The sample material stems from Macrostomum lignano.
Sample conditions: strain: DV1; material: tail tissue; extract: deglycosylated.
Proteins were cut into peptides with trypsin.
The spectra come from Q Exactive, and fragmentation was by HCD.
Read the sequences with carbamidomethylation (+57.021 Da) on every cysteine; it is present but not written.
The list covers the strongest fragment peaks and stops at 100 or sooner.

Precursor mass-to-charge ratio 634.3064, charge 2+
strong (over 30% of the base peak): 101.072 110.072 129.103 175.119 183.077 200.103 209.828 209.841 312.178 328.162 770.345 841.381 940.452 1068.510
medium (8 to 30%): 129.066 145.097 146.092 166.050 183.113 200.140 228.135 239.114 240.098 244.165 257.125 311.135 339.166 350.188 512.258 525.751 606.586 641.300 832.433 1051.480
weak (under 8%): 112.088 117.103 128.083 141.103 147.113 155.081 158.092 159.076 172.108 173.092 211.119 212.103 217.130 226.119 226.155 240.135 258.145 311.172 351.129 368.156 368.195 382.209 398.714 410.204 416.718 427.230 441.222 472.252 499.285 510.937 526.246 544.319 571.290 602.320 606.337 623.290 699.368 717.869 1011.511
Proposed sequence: AQQVAEEAEHR, probability 0.99
Modified residues: none
Molecular formula: C51H82N18O20
Calculated mass: 1266.5953 Da
Precursor mass error: +2.3 ppm
Share of listed intensity explained: 63%
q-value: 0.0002
Fragment assignments: y1 (175.119), y2 (312.178), y3 (441.222), y4 (512.258), y5 (641.300), y6 (770.345), y7 (841.381), y8 (940.452), y9 (1068.510), b2 (200.103), b3 (328.162), b4 (427.230), y1-NH3 (158.092), y5-H2O (623.290), y9-NH3 (1051.480), y9-H2O++ (525.751), y9-NH3++ (526.246), b2-NH3 (183.077), b3-NH3 (311.135), b4-NH3 (410.204), a2 (172.108), QV-CO internal (200.140), QV internal (228.135), QQ internal (257.125), imm(Q) (101.072), imm(H) (110.072), imm(R-NH3) (112.088)